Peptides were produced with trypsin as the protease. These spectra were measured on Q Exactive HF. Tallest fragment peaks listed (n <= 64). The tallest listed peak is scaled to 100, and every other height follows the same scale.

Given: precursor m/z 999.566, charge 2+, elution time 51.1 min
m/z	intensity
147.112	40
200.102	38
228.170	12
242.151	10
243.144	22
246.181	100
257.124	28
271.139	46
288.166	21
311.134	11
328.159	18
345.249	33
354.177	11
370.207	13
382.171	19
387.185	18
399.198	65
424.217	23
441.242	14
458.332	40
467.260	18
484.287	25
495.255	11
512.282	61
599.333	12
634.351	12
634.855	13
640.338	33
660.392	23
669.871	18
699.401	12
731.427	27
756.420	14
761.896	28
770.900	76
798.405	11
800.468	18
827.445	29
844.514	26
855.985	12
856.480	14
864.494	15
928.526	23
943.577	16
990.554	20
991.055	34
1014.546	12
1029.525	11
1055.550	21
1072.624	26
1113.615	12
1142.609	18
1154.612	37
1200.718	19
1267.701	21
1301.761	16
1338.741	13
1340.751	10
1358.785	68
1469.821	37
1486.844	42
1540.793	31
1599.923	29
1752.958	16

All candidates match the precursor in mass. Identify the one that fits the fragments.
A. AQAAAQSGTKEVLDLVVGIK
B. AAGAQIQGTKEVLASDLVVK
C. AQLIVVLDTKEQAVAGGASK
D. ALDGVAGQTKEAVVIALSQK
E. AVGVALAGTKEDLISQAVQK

B

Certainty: 0.99
Fragment ions: y1 = 147.112; b3 = 200.102; y2-H2O = 228.170; QI internal = 242.151; a4 = 243.144; y2 = 246.181; GAQ internal = 257.124; b4 = 271.139; AGAQ internal = 328.159; y3 = 345.249; QIQ internal = 370.207; b5-NH3 = 382.171; LASD internal = 387.185; b5 = 399.198; AQIQ internal = 441.242; y4 = 458.332; a6 = 484.287; b6-NH3 = 495.255; b6 = 512.282; b13++ = 634.351; b13++ M+1 = 634.855; b7 = 640.338; y6 = 660.392; b14++ = 669.871; y7 = 731.427; b16-H2O++ = 761.896; b16++ = 770.900; b9 = 798.405; y15++ = 800.468; b17++ = 827.445; y8 = 844.514; y16-NH3++ = 855.985; y16-NH3++ M+1 = 856.480; y16++ = 864.494; y18++ = 928.526; y9 = 943.577; p-H2O++ = 990.554; p-NH3++ = 991.055; b11 = 1055.550; y10 = 1072.624; b12 = 1154.612; y11 = 1200.718; b13 = 1267.701; y12 = 1301.761; b14 = 1338.741; y13 = 1358.785; y14-NH3 = 1469.821; y14 = 1486.844; b16 = 1540.793; y15 = 1599.923; b18 = 1752.958